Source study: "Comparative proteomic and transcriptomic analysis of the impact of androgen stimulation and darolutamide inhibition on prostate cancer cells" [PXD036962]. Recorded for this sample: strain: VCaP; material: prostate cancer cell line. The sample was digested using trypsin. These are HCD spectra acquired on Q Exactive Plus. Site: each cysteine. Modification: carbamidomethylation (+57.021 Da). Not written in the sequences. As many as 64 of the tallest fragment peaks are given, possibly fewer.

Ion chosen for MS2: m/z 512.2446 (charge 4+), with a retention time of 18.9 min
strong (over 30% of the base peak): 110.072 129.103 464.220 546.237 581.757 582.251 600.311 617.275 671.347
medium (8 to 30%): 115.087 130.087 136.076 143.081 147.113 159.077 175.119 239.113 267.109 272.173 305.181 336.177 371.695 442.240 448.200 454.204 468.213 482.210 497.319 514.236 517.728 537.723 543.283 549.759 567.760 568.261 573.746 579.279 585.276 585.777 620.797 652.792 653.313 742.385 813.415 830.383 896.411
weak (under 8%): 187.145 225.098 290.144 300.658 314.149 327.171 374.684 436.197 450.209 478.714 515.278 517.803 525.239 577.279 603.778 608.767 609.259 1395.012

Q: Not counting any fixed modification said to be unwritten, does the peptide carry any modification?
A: Reportable modification: yes; oxidation on M5.

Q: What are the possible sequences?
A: HELNM[+15.9949]AHNAGAAAAAGTHSAK
Match probability: 0.99

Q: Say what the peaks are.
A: {"110.072": "imm. H", "115.087": "internal AA-CO", "129.103": "y1-H2O", "130.087": "y1-NH3", "143.081": "internal AA", "147.113": "y1", "159.077": "internal GT", "225.098": "internal HS", "239.113": "a2", "267.109": "b2", "300.658": "y6++", "305.181": "y3", "327.171": "y7-H2O++", "336.177": "y7++", "371.695": "y8++", "442.240": "y4", "482.210": "b8++", "517.728": "b9++", "537.723": "b10-NH3++", "543.283": "y5", "546.237": "b10++", "581.757": "b11++", "600.311": "y6", "608.767": "b12-NH3++", "617.275": "b12++", "652.792": "b13++", "671.347": "y7", "742.385": "y8", "813.415": "y9"}

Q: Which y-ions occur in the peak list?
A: y1, y3, y4, y5, y6, y7, y8 and y9.

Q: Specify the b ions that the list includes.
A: b2, b8, b9, b10, b11, b12 and b13.